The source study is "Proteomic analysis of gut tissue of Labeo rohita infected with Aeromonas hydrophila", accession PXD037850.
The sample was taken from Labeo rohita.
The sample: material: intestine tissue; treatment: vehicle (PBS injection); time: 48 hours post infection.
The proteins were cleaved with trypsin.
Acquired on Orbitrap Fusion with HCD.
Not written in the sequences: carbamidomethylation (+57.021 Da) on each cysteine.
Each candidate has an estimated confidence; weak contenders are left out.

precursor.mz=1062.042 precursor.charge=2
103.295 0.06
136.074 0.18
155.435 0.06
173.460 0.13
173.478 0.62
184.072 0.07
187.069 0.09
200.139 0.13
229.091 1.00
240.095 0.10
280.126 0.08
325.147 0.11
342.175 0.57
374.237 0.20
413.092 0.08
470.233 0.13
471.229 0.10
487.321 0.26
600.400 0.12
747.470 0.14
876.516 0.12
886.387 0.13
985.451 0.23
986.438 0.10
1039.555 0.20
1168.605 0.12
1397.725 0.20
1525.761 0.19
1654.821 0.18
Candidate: NNIQQQTQEYEFLLNIK
Estimated confidence: very strong
Not ruled out: none
PTMs: none
Share of listed intensity explained: 62%
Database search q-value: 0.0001
From protein: Type I cytoskeletal 18 (ROHU_030168, A0A498L7I0)
Protein's organism: Labeo rohita
Neutral mass: 2122.069 Da
Residues the ladder does not order: T7-Q8, N15-K17
Annotated peaks: 136.074 Y immonium, 229.091 b2, 325.147 b3-NH3, 342.175 b3, 374.237 y3, 470.233 b4, 487.321 y4, 600.400 y5, 747.470 y6, 876.516 y7, 1039.555 y8, 1168.605 y9, 1397.725 y11, 1525.761 y12